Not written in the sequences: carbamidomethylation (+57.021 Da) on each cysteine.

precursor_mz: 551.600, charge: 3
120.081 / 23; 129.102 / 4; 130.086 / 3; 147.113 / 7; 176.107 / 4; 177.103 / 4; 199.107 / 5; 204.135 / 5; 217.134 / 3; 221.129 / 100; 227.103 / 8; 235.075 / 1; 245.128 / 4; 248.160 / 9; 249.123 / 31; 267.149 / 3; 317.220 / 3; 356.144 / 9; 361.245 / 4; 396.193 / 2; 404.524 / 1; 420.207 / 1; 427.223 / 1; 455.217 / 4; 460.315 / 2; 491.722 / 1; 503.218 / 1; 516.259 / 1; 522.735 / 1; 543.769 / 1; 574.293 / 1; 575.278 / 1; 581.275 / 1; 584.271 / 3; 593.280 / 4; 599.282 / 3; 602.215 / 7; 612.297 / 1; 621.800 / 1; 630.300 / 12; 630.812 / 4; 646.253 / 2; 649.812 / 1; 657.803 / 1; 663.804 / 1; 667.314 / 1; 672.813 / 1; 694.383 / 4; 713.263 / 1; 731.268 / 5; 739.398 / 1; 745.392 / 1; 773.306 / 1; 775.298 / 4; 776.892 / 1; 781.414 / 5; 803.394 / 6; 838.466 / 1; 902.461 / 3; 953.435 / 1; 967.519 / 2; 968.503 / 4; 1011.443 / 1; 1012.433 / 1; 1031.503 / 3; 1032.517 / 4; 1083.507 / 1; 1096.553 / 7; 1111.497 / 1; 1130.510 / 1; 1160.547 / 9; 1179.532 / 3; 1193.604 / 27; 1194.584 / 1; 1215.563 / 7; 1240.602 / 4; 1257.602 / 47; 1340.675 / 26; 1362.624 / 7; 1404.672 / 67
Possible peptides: {"TFFPEEVSSM[+15.9949]VLTK + a sodium ion in place of a proton (+21.982 Da) (site open)": "strong, 90%"}
Neutral mass: 1651.778 Da
Interpreted peaks:
ion	m/z
imm F	120.081
y1-H2O	129.102
y1-NH3	130.086
y1	147.113
internal-PE-CO	199.107
internal-FP-CO	217.134
a2	221.129
internal-PE	227.103
internal-SM[+15.9949]	235.075
internal-FP	245.128
y2	248.160
b2	249.123
y3	361.245
b3	396.193
y4	460.315
y9(2+)	516.259
y6	694.383
b6	773.306
y7	781.414
y9	1031.503
y10-CH4SO	1096.553
y10	1160.547
y11-CH4SO	1193.604
y11	1257.602
y12-CH4SO	1340.675
y12	1404.672

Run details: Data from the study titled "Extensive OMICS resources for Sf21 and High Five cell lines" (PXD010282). The study covers Spodoptera frugiperda and Trichoplusia ni. Sample details: strain: High Five; material: cells; extract: tryptic peptides, high pH reversed-phase prefractionated; method: MaxQuant Andromeda peak list, HCD FTMS. Digest: trypsin. These are deconvoluted peaks, so an ion of higher charge, the precursor included, can appear at its 1+ m/z.